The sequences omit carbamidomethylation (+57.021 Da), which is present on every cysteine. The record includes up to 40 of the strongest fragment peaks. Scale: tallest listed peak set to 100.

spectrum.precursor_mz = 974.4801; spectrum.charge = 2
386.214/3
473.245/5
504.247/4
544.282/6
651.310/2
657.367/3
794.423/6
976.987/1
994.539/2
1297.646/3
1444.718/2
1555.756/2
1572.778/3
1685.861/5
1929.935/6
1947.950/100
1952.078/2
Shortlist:
  FDLQFSTDSIHLASPNR: 0.99
PTMs: none | Elemental formula: C86H130N24O28 | Precursor error: -1.5 ppm | Share of listed intensity explained: 94% | Bonds covered: 10 of 16 | From protein: Condensin complex subunit 2 (Ncaph, Q8C156) | Location: 70-86 | Peptide ends: one end was not made by the enzyme | Residues the ladder does not order: F1-D2, S6-D8, S9-I10, P15-R17
Peak assignments: precursor = 1947.95 | y5 = 544.28 | y7 = 794.42 | y15 = 1685.86 | y4 = 473.25 | b4 = 504.25 | y14 = 1572.78 | y12 = 1297.65 | y6 = 657.37 | y3 = 386.21 | b5 = 651.31 | y14-17 = 1555.76 | y13 = 1444.72 | y9 = 994.54

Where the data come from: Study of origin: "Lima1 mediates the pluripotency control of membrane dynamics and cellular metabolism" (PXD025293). This one is from Mus musculus. The sample: treatment: proximity-dependent biotinylation of Lima1 interactors; extract: anti-biotin antibody enrichment of biotinylated peptides. Cleavage enzyme: trypsin. MS instrument: timsTOF Pro. Peaks come from MaxQuant's processed lists, in which most multiply charged fragments are given as 1+.